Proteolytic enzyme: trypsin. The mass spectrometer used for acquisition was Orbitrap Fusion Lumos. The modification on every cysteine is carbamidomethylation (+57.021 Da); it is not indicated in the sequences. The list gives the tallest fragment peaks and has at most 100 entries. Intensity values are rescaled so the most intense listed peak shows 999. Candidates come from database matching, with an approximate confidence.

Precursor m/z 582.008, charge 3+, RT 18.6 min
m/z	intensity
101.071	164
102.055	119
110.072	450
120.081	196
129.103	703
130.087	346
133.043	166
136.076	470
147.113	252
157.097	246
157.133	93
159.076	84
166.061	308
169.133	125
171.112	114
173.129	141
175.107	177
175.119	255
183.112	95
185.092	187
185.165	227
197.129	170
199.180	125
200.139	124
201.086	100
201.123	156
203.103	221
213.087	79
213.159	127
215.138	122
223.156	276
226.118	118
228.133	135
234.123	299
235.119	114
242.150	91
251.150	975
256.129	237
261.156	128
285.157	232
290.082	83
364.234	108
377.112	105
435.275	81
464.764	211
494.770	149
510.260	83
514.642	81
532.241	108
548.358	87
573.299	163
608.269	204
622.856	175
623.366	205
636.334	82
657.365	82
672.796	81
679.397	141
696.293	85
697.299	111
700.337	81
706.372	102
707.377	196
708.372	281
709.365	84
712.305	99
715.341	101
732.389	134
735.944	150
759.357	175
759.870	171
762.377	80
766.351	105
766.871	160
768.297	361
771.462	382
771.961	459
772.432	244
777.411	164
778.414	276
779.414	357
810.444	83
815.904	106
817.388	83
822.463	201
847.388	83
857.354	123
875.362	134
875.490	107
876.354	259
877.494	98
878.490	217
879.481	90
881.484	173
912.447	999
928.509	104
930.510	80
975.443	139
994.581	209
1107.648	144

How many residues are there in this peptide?
A total of 16 residues.

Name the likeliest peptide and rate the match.
* TTAILHLLATKPAHEK | 0.99

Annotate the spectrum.
y1 147.113; y7 810.444; y8 881.484; y9 994.581; y10 1107.648; y11(2+) 622.856; y12(2+) 679.397; y13(2+) 735.944; y14(2+) 771.462; y14(3+) 514.642; b2 203.103; y1-H2O 129.103; y1-NH3 130.087; b2-H2O 185.092; b3-H2O 256.129; a2 175.107; Imm-E 102.055; Imm-H 110.072; y14(2+) M+1 771.961